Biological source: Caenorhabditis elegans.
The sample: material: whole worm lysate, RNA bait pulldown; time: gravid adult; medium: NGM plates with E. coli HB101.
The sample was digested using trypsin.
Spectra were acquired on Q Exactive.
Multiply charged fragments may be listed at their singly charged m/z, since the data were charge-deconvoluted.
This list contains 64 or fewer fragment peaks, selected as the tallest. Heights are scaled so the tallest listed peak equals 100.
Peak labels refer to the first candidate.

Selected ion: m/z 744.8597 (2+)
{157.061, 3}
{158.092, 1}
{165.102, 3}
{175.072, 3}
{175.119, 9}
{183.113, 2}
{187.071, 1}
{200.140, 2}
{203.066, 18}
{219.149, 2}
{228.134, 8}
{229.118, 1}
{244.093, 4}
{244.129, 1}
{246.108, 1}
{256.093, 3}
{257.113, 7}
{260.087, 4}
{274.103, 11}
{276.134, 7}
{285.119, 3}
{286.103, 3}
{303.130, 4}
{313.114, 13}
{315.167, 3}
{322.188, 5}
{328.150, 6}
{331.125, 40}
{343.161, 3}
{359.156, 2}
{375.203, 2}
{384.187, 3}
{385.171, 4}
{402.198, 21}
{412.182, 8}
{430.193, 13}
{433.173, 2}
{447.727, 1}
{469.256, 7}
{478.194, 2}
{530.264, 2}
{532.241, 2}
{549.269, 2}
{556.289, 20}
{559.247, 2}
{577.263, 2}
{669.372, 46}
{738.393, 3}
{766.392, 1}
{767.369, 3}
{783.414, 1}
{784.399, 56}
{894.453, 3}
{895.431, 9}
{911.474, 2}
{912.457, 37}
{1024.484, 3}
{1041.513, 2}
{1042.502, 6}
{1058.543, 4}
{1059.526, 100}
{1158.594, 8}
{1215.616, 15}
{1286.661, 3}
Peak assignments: 158.092 = y1-NH3 | 175.072 = a2 | 175.119 = y1 | 187.071 = int. DA | 203.066 = b2 | 228.134 = int. AGV | 229.118 = int. N(+0.98)L | 244.093 = int. QN(+0.98) | 246.108 = a3 | 256.093 = b3-H2O | 274.103 = b3 | 276.134 = int. FQ | 303.130 = a4 | 313.114 = b4-H2O | 322.188 = y2 | 331.125 = b4 | 343.161 = int. DAGV | 375.203 = int. VFQ | 384.187 = y6-NH3(2+) | 402.198 = a5 | 412.182 = b5-H2O | 430.193 = b5 | 447.727 = y7-H2O(2+) | 469.256 = y3 | 530.264 = y8(2+) | 549.269 = a6 | 556.289 = y4 | 559.247 = b6-H2O | 577.263 = b6 | 669.372 = y5 | 766.392 = y6-H2O | 767.369 = y6-NH3 | 784.399 = y6 | 894.453 = y7-H2O | 895.431 = y7-NH3 | 912.457 = y7 | 1041.513 = y8-H2O | 1042.502 = y8-NH3 | 1059.526 = y8 | 1158.594 = y9 | 1215.616 = y10 | 1286.661 = y11
Proposed sequence: SDAGVFQN(+0.98)LSFFR (0.99)
Share of listed intensity explained: 89%
Bonds covered: 11 of 12
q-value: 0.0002
Source protein: Methylcrotonoyl-CoA carboxylase subunit alpha, mitochondrial (mccc-1, O45430)
Protein positions: 490-502
Precursor neutral mass: 1487.705 Da
Residues the ladder does not order: S1-D2